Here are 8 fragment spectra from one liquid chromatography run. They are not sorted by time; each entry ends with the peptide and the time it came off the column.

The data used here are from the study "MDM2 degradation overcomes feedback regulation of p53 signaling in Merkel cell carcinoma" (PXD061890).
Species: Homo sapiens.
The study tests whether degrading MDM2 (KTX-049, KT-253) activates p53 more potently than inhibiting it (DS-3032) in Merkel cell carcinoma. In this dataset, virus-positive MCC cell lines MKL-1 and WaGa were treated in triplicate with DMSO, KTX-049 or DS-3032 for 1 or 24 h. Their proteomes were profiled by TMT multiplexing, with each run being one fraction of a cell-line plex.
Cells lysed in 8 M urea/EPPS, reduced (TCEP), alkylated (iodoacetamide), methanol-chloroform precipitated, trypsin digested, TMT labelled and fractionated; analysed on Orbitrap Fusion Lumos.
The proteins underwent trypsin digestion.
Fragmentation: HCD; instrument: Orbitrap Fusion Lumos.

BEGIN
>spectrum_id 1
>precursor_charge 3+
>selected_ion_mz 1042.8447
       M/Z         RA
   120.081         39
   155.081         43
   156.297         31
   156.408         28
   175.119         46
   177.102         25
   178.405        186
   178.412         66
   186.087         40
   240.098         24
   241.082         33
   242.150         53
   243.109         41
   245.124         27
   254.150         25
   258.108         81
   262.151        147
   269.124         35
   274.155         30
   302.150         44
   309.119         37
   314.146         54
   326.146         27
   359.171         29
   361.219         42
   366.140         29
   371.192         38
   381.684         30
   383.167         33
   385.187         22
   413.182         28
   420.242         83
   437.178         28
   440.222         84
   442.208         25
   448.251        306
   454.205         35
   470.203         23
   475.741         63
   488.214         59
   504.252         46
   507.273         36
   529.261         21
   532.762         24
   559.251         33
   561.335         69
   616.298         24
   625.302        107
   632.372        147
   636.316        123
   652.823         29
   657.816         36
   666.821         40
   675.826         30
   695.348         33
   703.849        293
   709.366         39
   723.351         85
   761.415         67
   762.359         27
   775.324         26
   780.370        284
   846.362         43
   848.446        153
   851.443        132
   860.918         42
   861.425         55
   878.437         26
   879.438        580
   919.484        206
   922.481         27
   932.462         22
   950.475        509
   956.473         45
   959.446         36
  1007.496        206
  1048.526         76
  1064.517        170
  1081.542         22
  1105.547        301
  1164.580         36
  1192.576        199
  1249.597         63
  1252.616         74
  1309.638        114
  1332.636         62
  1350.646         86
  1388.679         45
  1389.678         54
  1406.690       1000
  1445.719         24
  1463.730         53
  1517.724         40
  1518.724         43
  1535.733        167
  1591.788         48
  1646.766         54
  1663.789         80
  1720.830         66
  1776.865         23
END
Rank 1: (+304.21)-DSESGVAGGQGTLQEPGFGEASEAISVSR
Match probability: 99%
Not ruled out: none
Peak identities: 175.119 y1, 262.151 y2, 361.219 y3, 448.251 y4, 561.335 y5, 632.372 y6, 761.415 y7, 848.446 y8, 919.484 y9, 1048.526 y10, 1105.547 y11, 1252.616 y12, 1309.638 y13, 1406.690 y14, 703.849 y14++, 1535.733 y15, 1663.789 y16, 1776.865 y17, 420.242 b1, 507.273 b2, 636.316 b3, 723.351 b4, 780.370 b5, 879.438 b6, 950.475 b7, 1007.496 b8, 1064.517 b9, 1192.576 b10, 1249.597 b11, 1350.646 b12, 1463.730 b13, 1591.788 b14, 1720.830 b15, 245.124 y2-NH3, 1388.679 y14-H2O, 1517.724 y15-H2O, 1646.766 y16-NH3, 762.359 b5-H2O, 861.425 b6-H2O, 932.462 b7-H2O, 1332.636 b12-H2O, 1445.719 b13-H2O, 695.348 a4, 851.443 a6, 922.481 a7, 1164.580 a10, 155.081 internal PG, 186.087 internal GQ, 240.098 internal QE-H2O, 242.150 internal LQ, 243.109 internal GGQ, 258.108 internal QE, 302.150 internal PGF, 314.146 internal AGGQ, 359.171 internal PGFG, 371.192 internal LQE, 488.214 internal PGFGE, 559.251 internal PGFGEA, 120.081 F immonium, 1389.678 y14-H2O 13C, 1518.724 y15-H2O 13C
tR = 40.5 min

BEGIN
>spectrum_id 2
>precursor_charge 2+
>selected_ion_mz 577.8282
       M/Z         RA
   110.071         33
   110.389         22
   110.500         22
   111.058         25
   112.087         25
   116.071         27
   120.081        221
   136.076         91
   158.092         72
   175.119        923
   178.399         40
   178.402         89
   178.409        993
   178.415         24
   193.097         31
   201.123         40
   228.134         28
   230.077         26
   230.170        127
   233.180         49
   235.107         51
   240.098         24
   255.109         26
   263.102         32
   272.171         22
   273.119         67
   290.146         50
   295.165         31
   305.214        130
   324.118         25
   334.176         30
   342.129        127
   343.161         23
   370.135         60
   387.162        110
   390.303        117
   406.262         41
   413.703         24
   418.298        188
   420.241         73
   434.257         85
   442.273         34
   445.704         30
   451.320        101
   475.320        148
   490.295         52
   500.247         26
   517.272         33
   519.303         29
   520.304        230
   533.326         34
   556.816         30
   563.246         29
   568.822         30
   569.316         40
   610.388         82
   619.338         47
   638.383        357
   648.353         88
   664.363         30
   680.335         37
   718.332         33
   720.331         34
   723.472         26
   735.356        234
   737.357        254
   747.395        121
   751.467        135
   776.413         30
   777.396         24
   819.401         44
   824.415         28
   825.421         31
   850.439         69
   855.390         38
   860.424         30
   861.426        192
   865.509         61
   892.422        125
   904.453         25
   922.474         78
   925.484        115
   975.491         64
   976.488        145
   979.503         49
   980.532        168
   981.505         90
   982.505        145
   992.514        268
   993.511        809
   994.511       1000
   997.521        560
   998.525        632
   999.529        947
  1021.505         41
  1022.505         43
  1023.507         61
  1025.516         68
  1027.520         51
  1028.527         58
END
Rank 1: (+304.21)-IGYLNDR
Match probability: 99%
Not ruled out: none
Peak identities: 175.119 y1, 290.146 y2, 517.272 y4, 680.335 y5, 737.357 y6, 418.298 b1, 475.320 b2, 638.383 b3, 751.467 b4, 865.509 b5, 980.532 b6, 158.092 y1-NH3, 273.119 y2-NH3, 387.162 y3-NH3, 500.247 y4-NH3, 720.331 y6-NH3, 390.303 a1, 610.388 a3, 723.472 a4, 568.822 precursor-H2O++, 569.316 precursor-NH3++, 334.176 internal GYL, 343.161 internal LND, 112.087 R-NH3 immonium, 136.076 Y immonium, 305.214 whole tag
tR = 17.4 min

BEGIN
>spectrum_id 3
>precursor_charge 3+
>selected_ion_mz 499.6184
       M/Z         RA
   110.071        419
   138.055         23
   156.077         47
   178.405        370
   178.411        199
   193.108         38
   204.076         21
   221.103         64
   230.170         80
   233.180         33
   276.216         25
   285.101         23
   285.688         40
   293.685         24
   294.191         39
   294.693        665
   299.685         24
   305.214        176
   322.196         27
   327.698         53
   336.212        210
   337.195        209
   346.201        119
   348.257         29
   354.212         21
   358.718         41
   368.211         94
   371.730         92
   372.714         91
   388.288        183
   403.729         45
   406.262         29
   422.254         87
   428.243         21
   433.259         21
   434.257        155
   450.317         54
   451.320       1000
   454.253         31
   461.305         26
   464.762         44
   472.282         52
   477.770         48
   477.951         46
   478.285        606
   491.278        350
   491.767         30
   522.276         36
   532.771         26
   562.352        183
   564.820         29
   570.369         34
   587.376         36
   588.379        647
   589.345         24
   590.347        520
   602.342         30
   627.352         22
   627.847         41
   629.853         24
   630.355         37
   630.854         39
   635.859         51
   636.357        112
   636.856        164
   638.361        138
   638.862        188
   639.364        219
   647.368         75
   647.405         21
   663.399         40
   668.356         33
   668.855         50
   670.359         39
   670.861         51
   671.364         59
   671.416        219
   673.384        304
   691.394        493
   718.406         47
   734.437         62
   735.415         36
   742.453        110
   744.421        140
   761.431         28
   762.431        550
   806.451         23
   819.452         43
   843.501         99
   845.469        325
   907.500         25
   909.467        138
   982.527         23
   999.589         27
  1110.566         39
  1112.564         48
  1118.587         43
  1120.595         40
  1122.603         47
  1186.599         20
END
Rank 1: (+304.21)-EGVTAM(+15.99)HK(+304.21)
Match probability: 99%
Not ruled out: none
Peak identities: 451.320 y1, 588.379 y2, 294.693 y2++, 735.415 y3, 368.211 y3++, 806.451 y4, 403.729 y4++, 907.500 y5, 454.253 y5++, 434.257 b1, 491.278 b2, 590.347 b3, 691.394 b4, 762.431 b5, 909.467 b6, 570.369 y2-H2O, 671.416 y3-CH4SO, 336.212 y3-CH4SO++, 742.453 y4-CH4SO, 371.730 y4-CH4SO++, 843.501 y5-CH4SO, 422.254 y5-CH4SO++, 999.589 y7-CH4SO, 673.384 b4-H2O, 744.421 b5-H2O, 845.469 b6-CH4SO, 982.527 b7-CH4SO, 406.262 a1, 562.352 a3, 663.399 a4, 734.437 a5, 478.285 precursor-CH4SO+++, 285.101 internal M(+15.99)H, 110.071 H immonium, 305.214 whole tag
tR = 7.4 min

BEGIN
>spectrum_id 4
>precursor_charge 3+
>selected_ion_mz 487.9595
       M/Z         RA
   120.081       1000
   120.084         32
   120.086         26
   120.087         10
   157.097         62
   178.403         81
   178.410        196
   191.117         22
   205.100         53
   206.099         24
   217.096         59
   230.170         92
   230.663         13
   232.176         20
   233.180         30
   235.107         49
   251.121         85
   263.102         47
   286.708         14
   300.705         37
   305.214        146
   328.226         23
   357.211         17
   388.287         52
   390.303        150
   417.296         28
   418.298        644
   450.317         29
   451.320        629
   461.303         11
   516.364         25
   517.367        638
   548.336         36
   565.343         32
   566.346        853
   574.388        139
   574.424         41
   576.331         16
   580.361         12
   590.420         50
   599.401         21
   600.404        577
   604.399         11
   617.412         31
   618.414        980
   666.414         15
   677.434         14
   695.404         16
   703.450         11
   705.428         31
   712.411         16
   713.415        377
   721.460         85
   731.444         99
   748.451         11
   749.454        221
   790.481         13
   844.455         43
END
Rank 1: (+304.21)-LVTMFDK(+304.21)
Match probability: 99%
Not ruled out: none
Peak identities: 451.320 y1, 566.346 y2, 713.415 y3, 357.211 y3++, 844.455 y4, 418.298 b1, 517.367 b2, 618.414 b3, 749.454 b4, 548.336 y2-H2O, 695.404 y3-H2O, 600.404 b3-H2O, 731.444 b4-H2O, 390.303 a1, 590.420 a3, 721.460 a4, 235.107 internal FD-CO, 263.102 internal FD, 120.081 F immonium, 305.214 whole tag
tR = 59.0 min

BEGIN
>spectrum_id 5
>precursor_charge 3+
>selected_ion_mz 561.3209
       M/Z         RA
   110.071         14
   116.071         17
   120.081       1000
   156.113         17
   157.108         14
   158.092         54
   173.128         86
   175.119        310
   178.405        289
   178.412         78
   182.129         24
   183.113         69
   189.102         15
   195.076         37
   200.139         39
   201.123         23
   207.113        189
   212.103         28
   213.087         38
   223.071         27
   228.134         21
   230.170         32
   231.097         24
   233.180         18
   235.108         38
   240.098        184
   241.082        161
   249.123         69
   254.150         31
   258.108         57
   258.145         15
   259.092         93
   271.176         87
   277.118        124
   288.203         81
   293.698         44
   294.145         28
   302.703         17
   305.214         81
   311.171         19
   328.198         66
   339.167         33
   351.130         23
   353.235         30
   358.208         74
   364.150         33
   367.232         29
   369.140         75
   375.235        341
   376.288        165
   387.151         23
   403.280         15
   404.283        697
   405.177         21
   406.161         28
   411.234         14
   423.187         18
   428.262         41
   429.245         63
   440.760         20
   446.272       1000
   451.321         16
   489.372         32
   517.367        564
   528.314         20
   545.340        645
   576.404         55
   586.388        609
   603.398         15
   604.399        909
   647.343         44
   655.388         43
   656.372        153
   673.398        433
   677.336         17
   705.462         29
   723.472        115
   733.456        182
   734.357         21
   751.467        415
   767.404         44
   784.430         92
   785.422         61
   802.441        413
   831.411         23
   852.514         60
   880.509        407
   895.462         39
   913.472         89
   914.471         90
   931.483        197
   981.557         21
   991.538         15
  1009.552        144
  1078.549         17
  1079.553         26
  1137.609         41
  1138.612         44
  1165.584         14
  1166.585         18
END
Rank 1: (+304.21)-VISFEEQVASIR
Match probability: 99%
Not ruled out: none
Peak identities: 175.119 y1, 288.203 y2, 375.235 y3, 446.272 y4, 545.340 y5, 673.398 y6, 802.441 y7, 931.483 y8, 1078.549 y9, 1165.584 y10, 404.283 b1, 517.367 b2, 604.399 b3, 751.467 b4, 880.509 b5, 1009.552 b6, 1137.609 b7, 157.108 y1-H2O, 158.092 y1-NH3, 271.176 y2-NH3, 358.208 y3-NH3, 428.262 y4-H2O, 429.245 y4-NH3, 528.314 y5-NH3, 655.388 y6-H2O, 656.372 y6-NH3, 328.198 y6-H2O++, 784.430 y7-H2O, 785.422 y7-NH3, 913.472 y8-H2O, 586.388 b3-H2O, 733.456 b4-H2O, 991.538 b6-H2O, 376.288 a1, 489.372 a2, 576.404 a3, 723.472 a4, 852.514 a5, 981.557 a6, 173.128 internal IS-CO, 183.113 internal IS-H2O, 200.139 internal QV-CO, 201.123 internal IS, 207.113 internal SF-CO, 228.134 internal QV, 231.097 internal EE-CO, 235.108 internal SF, 240.098 internal EQ-H2O, 241.082 internal EE-H2O, 249.123 internal FE-CO, 258.108 internal EQ, 258.145 internal VAS, 259.092 internal EE, 277.118 internal FE, 364.150 internal SFE, 369.140 internal EEQ-H2O, 387.151 internal EEQ, 406.161 internal FEE, 120.081 F immonium, 305.214 whole tag, 914.471 y8-H2O 13C, 1138.612 b7 13C, 1166.585 y10 13C
tR = 57.9 min

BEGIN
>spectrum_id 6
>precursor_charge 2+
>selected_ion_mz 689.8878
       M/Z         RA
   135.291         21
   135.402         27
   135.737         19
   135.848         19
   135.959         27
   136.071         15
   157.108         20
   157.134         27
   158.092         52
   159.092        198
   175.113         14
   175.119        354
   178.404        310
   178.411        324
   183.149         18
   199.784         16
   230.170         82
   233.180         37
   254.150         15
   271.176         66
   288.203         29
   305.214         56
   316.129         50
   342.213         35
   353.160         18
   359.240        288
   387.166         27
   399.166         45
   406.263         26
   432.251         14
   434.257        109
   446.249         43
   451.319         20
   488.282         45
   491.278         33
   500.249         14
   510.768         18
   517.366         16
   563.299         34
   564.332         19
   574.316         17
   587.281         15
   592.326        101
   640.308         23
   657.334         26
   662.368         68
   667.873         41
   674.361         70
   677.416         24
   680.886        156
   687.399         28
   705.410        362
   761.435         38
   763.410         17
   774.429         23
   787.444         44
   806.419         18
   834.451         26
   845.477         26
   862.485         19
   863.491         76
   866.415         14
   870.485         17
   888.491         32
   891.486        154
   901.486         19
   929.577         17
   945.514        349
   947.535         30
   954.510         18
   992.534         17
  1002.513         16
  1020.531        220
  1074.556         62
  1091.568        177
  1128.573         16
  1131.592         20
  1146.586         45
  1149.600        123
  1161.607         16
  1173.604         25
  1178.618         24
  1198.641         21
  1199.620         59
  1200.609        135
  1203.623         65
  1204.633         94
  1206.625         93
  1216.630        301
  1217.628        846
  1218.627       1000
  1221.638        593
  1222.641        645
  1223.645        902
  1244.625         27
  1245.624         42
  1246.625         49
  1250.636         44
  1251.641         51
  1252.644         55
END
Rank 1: (+304.21)-EGTLWEALR
Match probability: 99%
Not ruled out: none
Peak identities: 175.119 y1, 288.203 y2, 359.240 y3, 488.282 y4, 674.361 y5, 787.444 y6, 888.491 y7, 945.514 y8, 434.257 b1, 491.278 b2, 592.326 b3, 705.410 b4, 891.486 b5, 1020.531 b6, 1091.568 b7, 157.108 y1-H2O, 158.092 y1-NH3, 271.176 y2-NH3, 342.213 y3-NH3, 657.334 y5-NH3, 870.485 y7-H2O, 574.316 b3-H2O, 687.399 b4-H2O, 1002.513 b6-H2O, 406.263 a1, 564.332 a3, 677.416 a4, 863.491 a5, 992.534 a6, 680.886 precursor-H2O++, 387.166 internal WEA, 500.249 internal LWEA, 159.092 W immonium, 305.214 whole tag
tR = 46.5 min

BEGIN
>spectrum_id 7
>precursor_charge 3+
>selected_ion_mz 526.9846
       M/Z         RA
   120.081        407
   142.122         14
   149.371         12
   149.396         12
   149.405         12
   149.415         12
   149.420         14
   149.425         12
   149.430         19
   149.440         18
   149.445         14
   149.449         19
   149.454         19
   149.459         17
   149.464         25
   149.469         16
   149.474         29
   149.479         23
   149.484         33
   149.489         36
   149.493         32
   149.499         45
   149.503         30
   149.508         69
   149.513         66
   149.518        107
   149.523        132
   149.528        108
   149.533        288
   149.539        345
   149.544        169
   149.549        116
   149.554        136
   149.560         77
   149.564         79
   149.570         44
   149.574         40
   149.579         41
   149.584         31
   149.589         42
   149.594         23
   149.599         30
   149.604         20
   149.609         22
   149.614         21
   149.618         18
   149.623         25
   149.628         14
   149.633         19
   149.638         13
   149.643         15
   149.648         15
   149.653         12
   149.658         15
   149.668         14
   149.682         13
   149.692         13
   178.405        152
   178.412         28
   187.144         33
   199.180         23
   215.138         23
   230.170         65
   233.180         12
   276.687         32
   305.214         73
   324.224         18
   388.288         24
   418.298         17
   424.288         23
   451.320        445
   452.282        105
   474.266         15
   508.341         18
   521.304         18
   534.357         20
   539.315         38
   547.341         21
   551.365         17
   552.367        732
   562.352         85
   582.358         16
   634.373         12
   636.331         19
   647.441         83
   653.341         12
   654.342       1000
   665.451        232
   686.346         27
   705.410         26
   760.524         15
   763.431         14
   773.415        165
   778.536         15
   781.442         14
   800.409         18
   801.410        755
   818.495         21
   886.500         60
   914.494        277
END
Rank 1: (+304.21)-FSDFLLTK(+304.21)
Match probability: 99%
Not ruled out: none
Peak identities: 451.320 y1, 552.367 y2, 276.687 y2++, 665.451 y3, 778.536 y4, 452.282 b1, 539.315 b2, 654.342 b3, 801.410 b4, 914.494 b5, 534.357 y2-H2O, 647.441 y3-H2O, 324.224 y3-H2O++, 760.524 y4-H2O, 636.331 b3-H2O, 424.288 a1, 773.415 a4, 886.500 a5, 521.304 precursor-NH3+++, 187.144 internal LT-CO, 215.138 internal LT, 120.081 F immonium, 305.214 whole tag
tR = 71.7 min

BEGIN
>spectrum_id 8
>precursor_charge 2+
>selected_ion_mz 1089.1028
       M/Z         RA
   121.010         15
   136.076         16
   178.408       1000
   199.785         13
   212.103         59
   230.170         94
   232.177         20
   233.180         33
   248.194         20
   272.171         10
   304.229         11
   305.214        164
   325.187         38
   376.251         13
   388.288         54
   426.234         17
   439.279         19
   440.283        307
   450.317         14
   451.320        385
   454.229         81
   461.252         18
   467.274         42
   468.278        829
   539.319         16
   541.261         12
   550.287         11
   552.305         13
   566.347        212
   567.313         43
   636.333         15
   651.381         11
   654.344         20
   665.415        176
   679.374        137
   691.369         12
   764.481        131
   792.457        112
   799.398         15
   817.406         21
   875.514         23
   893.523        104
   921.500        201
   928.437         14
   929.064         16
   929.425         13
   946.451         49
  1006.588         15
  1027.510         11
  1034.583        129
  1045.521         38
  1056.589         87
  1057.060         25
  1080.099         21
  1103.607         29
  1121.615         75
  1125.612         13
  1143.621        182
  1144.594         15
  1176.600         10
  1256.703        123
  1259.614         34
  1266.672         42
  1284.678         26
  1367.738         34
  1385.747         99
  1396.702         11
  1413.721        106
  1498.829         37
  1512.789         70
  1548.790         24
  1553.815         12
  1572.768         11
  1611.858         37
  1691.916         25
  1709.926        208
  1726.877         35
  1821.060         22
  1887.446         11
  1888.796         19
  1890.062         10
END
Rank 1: (+304.21)-YPNIELSYEVVDK(+304.21)
Match probability: 99%
Not ruled out: none
Peak identities: 451.320 y1, 566.347 y2, 665.415 y3, 764.481 y4, 893.523 y5, 1056.589 y6, 1143.621 y7, 1256.703 y8, 1385.747 y9, 1498.829 y10, 1709.926 y12, 468.278 b1, 679.374 b3, 792.457 b4, 921.500 b5, 1034.583 b6, 1121.615 b7, 1284.678 b8, 1413.721 b9, 1512.789 b10, 1611.858 b11, 1726.877 b12, 875.514 y5-H2O, 1125.612 y7-H2O, 1367.738 y9-H2O, 1691.916 y12-H2O, 1103.607 b7-H2O, 1266.672 b8-H2O, 1396.702 b9-NH3, 440.283 a1, 651.381 a3, 1006.588 a6, 1080.099 precursor-H2O++, 212.103 internal PN, 325.187 internal PNI, 454.229 internal PNIE, 567.313 internal PNIEL, 654.344 internal PNIELS, 136.076 Y immonium, 305.214 whole tag
tR = 60.3 min